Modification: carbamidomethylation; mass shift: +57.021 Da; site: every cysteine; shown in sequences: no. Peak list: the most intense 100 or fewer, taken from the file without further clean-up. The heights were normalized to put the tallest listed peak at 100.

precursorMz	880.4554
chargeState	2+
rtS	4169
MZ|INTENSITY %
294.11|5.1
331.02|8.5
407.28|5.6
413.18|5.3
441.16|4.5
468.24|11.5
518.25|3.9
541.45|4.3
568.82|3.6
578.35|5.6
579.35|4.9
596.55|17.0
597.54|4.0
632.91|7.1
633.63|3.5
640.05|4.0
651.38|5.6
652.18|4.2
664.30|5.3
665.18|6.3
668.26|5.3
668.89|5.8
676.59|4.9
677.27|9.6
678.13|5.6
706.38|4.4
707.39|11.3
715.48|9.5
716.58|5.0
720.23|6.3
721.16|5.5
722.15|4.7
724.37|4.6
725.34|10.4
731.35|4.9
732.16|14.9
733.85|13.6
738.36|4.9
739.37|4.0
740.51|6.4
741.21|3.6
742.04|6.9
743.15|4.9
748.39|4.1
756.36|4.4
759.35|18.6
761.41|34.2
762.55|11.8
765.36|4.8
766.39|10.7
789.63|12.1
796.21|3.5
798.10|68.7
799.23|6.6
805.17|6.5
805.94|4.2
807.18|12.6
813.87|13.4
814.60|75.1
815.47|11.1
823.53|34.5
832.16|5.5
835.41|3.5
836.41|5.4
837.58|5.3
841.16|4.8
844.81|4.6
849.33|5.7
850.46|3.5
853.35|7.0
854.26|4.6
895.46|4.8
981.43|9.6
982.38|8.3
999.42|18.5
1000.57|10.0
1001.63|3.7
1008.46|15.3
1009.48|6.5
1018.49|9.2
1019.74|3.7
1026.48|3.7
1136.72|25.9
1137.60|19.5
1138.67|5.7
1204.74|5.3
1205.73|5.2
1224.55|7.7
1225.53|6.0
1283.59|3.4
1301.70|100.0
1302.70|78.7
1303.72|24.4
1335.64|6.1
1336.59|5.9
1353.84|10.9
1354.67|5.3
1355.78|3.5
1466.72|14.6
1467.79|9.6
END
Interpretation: DQSKPWEQPKELKF
Reliability: 0.99
PTMs: none
Elemental formula: C81H122N20O24
Calculated mass: 1758.8941 Da
Protein match: S-adenosylmethionine synthase (sam1, O60198)
Location: 369-382
Order not shown by the fragments: D1-S3, E7-Q8, P9-K10
Annotation: 1301.70 -> y10; 1302.70 -> y10 iso1; 798.10 -> b13^2; 761.41 -> y6; 999.42 -> b8; 1466.72 -> b12; 733.85 -> b12^2; 762.55 -> y6 iso1; 725.34 -> b6-NH3; 1467.79 -> b12 iso1; 981.43 -> b8-H2O; 715.48 -> y11^2; 1018.49 -> y8; 331.02 -> b3; 1224.55 -> b10; 853.35 -> b7-H2O; 1335.64 -> b11-H2O; 1225.53 -> b10 iso1; 651.38 -> y10^2; 407.28 -> y3; 1204.74 -> y9; 294.11 -> y2; 724.37 -> b6-H2O; 854.26 -> b7-H2O iso1; 441.16 -> b4-H2O; 518.25 -> y4-H2O; 1283.59 -> y10-H2O

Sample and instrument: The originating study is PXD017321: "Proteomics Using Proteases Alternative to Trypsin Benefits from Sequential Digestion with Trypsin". The sample analysed here came from Schizosaccharomyces pombe OY26. Conditions of this sample: strain: oy26; material: whole cell lysate; extract: in-gel digest with AspN. Protein digestion was performed with Asp-N. Measured on LTQ Orbitrap Elite (CID). Fragment masses are of low resolution, good to about 0.5 m/z.